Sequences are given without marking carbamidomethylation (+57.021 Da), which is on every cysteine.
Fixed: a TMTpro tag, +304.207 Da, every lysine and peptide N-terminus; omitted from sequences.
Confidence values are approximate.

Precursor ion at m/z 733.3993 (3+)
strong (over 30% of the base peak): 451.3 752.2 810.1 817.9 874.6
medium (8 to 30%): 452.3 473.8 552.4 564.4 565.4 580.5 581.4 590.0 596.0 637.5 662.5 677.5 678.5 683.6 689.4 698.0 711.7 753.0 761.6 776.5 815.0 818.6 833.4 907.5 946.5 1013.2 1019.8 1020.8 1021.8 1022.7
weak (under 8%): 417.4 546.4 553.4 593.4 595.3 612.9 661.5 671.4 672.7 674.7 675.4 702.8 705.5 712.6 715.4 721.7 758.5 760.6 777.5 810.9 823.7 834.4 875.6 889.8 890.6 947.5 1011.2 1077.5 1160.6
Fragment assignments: 451.3 is y1, 552.4 is y2, 689.4 is y3, 776.5 is y4, 907.5 is y5, 683.6 is y9++, 946.5 is b6, 1077.5 is b7, 590.0 is b8++, 874.6 is b13++, 671.4 is y3-H2O, 758.5 is y4-H2O, 1160.6 is b8-H2O, 637.5 is b9-H2O++, 815.0 is b12-H2O++, 833.4 is b5 or y12++, 452.3 is y1 13C, 553.4 is y2 13C, 777.5 is y4 13C, 947.5 is b6 13C
Candidate sequences:
1) DLANDIMTLMSHTK - 99%
Chemical formula: C82[13C]14H162N20[15N]4O29S2
Theoretical neutral mass: 2197.1732 Da
Precursor error: +1.3 ppm
Matched intensity: 37%
Bonds covered: 9 of 13
Protein: AP-3 complex subunit delta-1 (AP3D1, O14617)
Protein's organism: Homo sapiens
Measured neutral mass: 2197.176 Da

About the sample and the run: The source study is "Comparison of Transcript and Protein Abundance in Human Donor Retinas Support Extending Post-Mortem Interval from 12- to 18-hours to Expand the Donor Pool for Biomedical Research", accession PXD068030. This one is from Homo sapiens. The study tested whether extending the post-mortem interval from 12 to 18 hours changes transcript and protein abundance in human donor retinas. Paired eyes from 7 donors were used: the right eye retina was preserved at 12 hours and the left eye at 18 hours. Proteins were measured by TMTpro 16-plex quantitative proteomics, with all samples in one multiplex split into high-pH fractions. Recorded for this sample: material: retina (macular punch inferior to fovea); mixed in multiplex: post-mortem interval 12 h and 18 h, 7 donors; fraction: high pH fraction 33% acetonitrile. Protease: trypsin. Instrument: Orbitrap Eclipse (fragmentation by CID). Fragment masses are of low resolution, good to about 0.5 m/z.